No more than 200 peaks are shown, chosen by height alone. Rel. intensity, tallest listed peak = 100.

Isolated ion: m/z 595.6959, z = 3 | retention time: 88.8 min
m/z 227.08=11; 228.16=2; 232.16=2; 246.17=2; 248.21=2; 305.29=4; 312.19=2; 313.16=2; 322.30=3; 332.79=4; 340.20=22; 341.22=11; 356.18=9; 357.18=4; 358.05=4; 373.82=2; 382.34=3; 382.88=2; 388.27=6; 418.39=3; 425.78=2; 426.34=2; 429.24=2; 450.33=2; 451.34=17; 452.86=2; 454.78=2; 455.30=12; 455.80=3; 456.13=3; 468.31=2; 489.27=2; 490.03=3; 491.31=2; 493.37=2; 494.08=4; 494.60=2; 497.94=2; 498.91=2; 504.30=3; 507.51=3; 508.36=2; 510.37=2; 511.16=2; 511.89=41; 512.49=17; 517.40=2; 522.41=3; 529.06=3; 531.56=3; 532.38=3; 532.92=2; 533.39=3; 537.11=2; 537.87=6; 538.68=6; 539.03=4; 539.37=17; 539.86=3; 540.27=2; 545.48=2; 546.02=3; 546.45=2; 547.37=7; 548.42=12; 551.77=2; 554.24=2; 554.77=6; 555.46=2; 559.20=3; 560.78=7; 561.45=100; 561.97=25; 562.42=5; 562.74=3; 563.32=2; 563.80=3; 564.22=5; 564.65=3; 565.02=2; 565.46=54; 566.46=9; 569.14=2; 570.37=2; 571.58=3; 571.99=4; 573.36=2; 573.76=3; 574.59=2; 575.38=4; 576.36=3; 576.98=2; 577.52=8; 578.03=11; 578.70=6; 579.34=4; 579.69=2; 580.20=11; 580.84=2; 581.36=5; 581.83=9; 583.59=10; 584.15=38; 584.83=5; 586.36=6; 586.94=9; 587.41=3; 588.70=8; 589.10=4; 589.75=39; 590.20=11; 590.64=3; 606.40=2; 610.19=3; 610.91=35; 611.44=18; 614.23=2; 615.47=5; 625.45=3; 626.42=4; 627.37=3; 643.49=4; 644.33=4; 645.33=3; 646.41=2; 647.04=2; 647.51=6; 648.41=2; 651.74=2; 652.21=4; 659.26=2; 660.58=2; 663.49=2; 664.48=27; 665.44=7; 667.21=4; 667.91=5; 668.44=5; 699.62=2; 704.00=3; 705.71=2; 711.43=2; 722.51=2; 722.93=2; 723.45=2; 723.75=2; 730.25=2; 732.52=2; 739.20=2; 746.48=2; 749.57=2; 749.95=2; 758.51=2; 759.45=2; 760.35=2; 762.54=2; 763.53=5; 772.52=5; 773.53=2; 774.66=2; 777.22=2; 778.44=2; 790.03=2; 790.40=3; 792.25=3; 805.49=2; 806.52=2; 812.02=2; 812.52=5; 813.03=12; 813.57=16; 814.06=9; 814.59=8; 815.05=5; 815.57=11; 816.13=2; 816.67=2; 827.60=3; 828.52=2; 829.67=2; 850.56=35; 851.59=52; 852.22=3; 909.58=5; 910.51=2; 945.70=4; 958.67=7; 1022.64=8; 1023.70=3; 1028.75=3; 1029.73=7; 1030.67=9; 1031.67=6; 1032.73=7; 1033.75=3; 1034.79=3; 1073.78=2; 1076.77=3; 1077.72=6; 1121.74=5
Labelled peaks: 451.34 y1 +K(+304.21); 565.46 y2 +N; 664.48 y3 +V; 763.53 y4 +V; 512.49 y6++ +FL; 909.58 b5; 455.30 b5++; 1022.64 b6 +L; 511.89 b6++; 1121.74 b7 +V; 561.45 b7++; 610.91 b8++ +V; 548.42 y2-NH3; 589.75 precursor-H2O+++; 566.46 y2 13C; 665.44 y3 13C; 910.51 b5 13C
Likeliest peptide: (+304.21)-TIENFLVVNK(+304.21)
Confidence in the match: almost certain, 99%
Modified residues: a TMTpro tag on the N-terminus and a TMTpro tag on K10
Observed mass: 1784.066 Da
Residues whose order the peaks leave open: T1-N4

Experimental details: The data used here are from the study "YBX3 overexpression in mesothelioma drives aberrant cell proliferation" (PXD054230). Species: Homo sapiens. Recorded for this sample: material: cultured cells; extract: OOPS interface (RNA-bound proteins); mixed conditions: mesothelioma patient-derived cell lines 7T, 8T, 13T and healthy primary control cells. The peptides result from digestion with trypsin. The fragmentation method was CID, and the measurements were made on Orbitrap Fusion Lumos. The fragment scans are low resolution (about ±0.5 m/z).